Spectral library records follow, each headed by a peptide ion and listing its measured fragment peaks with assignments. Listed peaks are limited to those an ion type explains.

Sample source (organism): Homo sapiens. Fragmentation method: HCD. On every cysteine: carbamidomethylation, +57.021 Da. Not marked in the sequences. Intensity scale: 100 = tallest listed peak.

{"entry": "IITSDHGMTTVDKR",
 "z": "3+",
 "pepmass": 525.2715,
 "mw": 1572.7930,
 "x": [110.072, 175.119, 195.088, 199.180, 201.123, 225.098, 227.175, 253.093, 286.187, 303.214, 418.241, 441.172, 449.882, 513.762, 517.310, 522.766, 580.280, 614.788, 618.358, 623.798, 665.314, 674.320, 719.407, 721.861, 730.862, 850.445, 907.467, 1044.517],
 "rel": [8, 18, 1, 58, 3, 1, 12, 3, 1, 79, 3, 7, 1, 2, 3, 27, 11, 2, 6, 11, 18, 100, 12, 6, 23, 9, 31, 3],
 "label": ["immonium H", "y1+", "internal HG", "a2+", "internal TV", "internal DH-CO", "b2+", "internal DH", "y2-NH3+", "y2+", "y3+", "internal TSDH", "y12+++", "y9-H2O++", "y4+", "y9++", "y10++", "y11-H2O++", "y5+", "y11++", "y12-H2O++", "y12++", "y6+", "y13-H2O++", "y13++", "y7+", "y8+", "y9+"]}
Certainty: 0.99

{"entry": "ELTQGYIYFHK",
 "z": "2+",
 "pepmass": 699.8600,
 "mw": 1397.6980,
 "x": [110.071, 120.081, 129.102, 130.086, 136.075, 147.113, 202.118, 212.102, 215.139, 225.122, 230.113, 243.134, 266.161, 284.171, 285.133, 287.134, 325.187, 326.171, 334.175, 343.197, 344.182, 431.239, 448.198, 454.228, 497.242, 511.251, 519.756, 528.263, 569.784, 578.795, 594.303, 674.313, 690.848, 691.339, 707.389, 870.443, 927.471, 1038.508, 1055.529, 1156.576],
 "rel": [22, 11, 13, 10, 9, 16, 3, 8, 90, 19, 32, 32, 25, 44, 17, 8, 11, 25, 4, 4, 4, 24, 4, 4, 4, 19, 11, 5, 4, 14, 43, 9, 9, 5, 29, 23, 100, 23, 17, 35],
 "label": ["immonium H", "immonium F", "y1-H2O+", "y1-NH3+", "immonium Y", "y1+", "internal TQ-CO", "internal TQ-H2O", "a2+", "b2-H2O+", "internal TQ", "b2+", "y2-H2O+", "y2+", "internal FH", "internal TQG", "internal LTQ-H2O", "b3-H2O+", "internal GYI", "internal LTQ", "b3+", "y3+", "internal YFH", "b4-H2O+", "internal GYIY", "b5-H2O+", "y8-NH3++", "y8++", "y9-H2O++", "y9++", "y4+", "b6-H2O+", "prec-H2O++", "prec-NH3++", "y5+", "y6+", "y7+", "y8-NH3+", "y8+", "y9+"]}
Certainty: 0.90

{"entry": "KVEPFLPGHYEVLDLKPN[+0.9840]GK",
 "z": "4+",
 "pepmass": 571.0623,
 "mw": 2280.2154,
 "x": [110.071, 120.081, 129.102, 130.086, 136.076, 147.113, 186.123, 204.134, 211.143, 228.170, 264.145, 292.138, 292.166, 319.161, 329.199, 339.201, 340.186, 357.213, 358.212, 398.203, 416.213, 454.265, 455.202, 471.917, 523.276, 544.310, 601.335, 638.841, 642.343, 649.335, 657.394, 698.867, 707.367, 714.415, 772.423, 775.404, 784.407, 812.925, 840.954, 841.458, 868.493, 885.496, 984.573, 1276.677],
 "rel": [18, 25, 100, 7, 40, 16, 4, 23, 5, 4, 4, 9, 5, 10, 13, 6, 5, 13, 19, 22, 65, 8, 5, 5, 9, 29, 14, 5, 6, 15, 8, 6, 5, 12, 11, 9, 35, 15, 4, 5, 5, 6, 4, 5],
 "label": ["immonium H", "immonium F", "y1-H2O+", "y1-NH3+", "immonium Y", "y1+", "y2-H2O+", "y2+", "b2-NH3+", "b2+", "y5-NH3++", "internal PGH", "b5-H2O++", "y3+", "y6++", "b3-H2O+", "b3-NH3+", "b3+", "internal PFL", "y4-H2O+", "y4+", "b4+", "internal PGHY", "y12+++", "y14+++", "y5+", "b5+", "y11++", "y17+++", "b11++", "y6+", "b12++", "y12++", "b6+", "y7+", "y14-H2O++", "y14++", "b14++", "y15++", "y15++ isotope", "b8+", "y8+", "y9+", "y11+"]}
Certainty: 0.99

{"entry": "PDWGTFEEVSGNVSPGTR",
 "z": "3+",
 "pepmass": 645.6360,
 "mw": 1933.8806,
 "x": [102.055, 120.081, 159.092, 175.120, 213.087, 215.624, 259.102, 333.190, 358.172, 413.215, 430.242, 456.186, 517.275, 539.227, 557.234, 616.344, 686.287, 704.311, 730.384, 770.377, 787.408, 833.343, 857.412, 874.438, 962.382],
 "rel": [32, 79, 24, 5, 16, 18, 16, 5, 13, 6, 72, 5, 100, 13, 13, 27, 5, 6, 15, 13, 32, 15, 22, 64, 37],
 "label": ["immonium E", "immonium F", "immonium W", "y1+", "b2+", "y4++", "internal SGN", "y3+", "internal VSGN", "y4-NH3+", "y4+", "b4+", "y5+", "b5-H2O+", "b5+", "y6+", "b6-H2O+", "b6+", "y7+", "y8-NH3+", "y8+", "b7+", "y9-NH3+", "y9+", "b8+"]}
Certainty: 0.99